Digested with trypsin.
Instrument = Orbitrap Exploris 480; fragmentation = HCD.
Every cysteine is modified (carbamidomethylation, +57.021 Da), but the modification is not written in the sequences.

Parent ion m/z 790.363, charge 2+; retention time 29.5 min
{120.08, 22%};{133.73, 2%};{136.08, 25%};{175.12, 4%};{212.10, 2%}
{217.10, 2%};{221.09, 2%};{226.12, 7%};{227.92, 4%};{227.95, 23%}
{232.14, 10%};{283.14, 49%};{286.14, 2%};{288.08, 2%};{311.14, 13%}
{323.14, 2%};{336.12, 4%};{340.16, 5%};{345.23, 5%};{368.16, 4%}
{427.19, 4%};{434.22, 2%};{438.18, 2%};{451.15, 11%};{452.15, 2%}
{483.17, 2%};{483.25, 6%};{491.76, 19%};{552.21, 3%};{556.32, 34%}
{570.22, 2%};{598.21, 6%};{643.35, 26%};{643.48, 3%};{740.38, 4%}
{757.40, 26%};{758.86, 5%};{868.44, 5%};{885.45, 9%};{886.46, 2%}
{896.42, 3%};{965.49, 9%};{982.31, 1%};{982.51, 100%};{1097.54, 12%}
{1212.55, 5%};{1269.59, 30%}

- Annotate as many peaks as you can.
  {"175.12": "y1", "232.14": "y2", "345.23": "y3", "556.32": "y5", "643.35": "y6", "757.40": "y7", "885.45": "y8", "982.51": "y9", "491.76": "y9^2", "1097.54": "y10", "1212.55": "y11", "1269.59": "y12", "311.14": "b2", "368.16": "b3", "598.21": "b5", "740.38": "y7-NH3", "868.44": "y8-NH3", "434.22": "y8-H2O^2", "965.49": "y9-NH3", "483.25": "y9-NH3^2", "283.14": "a2", "340.16": "a3", "570.22": "a5", "212.10": "int. PN", "221.09": "int. YG", "226.12": "int. PQ", "288.08": "int. GDD", "336.12": "int. YGD", "427.19": "int. PQNS", "451.15": "int. YGDD", "120.08": "imm. F", "136.08": "imm. Y"}

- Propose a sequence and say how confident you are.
  FYGDDPQNSPNLGR, probability 99%

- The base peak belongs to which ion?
  m/z 982.51, ion y9, the last 9 residues (PQNSPNLGR), charge 1+.

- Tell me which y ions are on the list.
  y1, y2, y3, y5, y6, y7, y8, y9, y10, y11 and y12.

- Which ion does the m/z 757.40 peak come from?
  Identity of m/z 757.40: y7 - the last 7 residues (NSPNLGR), charge 1+.

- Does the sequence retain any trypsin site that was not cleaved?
  None were missed.